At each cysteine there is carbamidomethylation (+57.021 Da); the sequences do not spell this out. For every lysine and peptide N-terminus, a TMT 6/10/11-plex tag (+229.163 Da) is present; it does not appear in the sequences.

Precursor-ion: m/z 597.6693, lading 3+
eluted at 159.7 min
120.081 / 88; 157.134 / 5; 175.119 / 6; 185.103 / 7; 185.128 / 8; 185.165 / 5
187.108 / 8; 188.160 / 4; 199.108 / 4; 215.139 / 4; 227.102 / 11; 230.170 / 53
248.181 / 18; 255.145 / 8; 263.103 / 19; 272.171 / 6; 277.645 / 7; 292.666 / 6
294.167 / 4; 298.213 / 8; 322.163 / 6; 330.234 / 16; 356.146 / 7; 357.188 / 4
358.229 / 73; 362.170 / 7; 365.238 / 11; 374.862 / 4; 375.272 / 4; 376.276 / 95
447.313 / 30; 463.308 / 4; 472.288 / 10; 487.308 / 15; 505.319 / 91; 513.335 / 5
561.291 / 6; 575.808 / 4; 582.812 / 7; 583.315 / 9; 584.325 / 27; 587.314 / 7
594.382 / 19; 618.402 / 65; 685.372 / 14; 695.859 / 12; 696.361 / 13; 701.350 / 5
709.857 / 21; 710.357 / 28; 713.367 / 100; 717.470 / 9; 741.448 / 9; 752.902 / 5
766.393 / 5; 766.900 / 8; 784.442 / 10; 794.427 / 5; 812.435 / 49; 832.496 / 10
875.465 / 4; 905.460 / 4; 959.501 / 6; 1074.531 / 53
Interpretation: QPEEVFDVLEK (confidence 0.99)
Modifications: only the fixed ones
Theoretical neutral mass: 1789.9868 Da
Precursor error: -0.4 ppm
Matched intensity: 70%
Cleavages seen: 9 of 10
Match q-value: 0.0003
Neutral mass: 1789.986 Da
Residues the ladder does not order: P2-E3
What each peak is:
- b4, 713.367
- y1, 376.276
- y2, 505.319
- immonium F, 120.081
- b1, 358.229
- y3, 618.402
- whole tag, 230.170
- b7, 1074.531
- b5, 812.435
- b3, 584.325
- int FD, 263.103
- a1, 330.234
- y2-H2O, 487.308
- a4, 685.372
- int PE, 227.102
- a5, 784.442
- y5, 832.496
- y4, 717.470
- int PEE, 356.146
- int VFD, 362.170
- b6, 959.501
- b5-H2O, 794.427
- int PE-CO, 199.108

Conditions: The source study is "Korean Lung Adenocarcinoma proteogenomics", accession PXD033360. Sample species: Homo sapiens. Sample conditions: material: lung tissue; clinical group: never-smoker lung adenocarcinoma without EGFR or ALK alteration; extract: tryptic peptides, high-pH reversed-phase fraction, global proteome; fraction: 5. Peptides were generated by digestion with trypsin. Tandem mass spectra were obtained on Q Exactive by means of HCD fragmentation.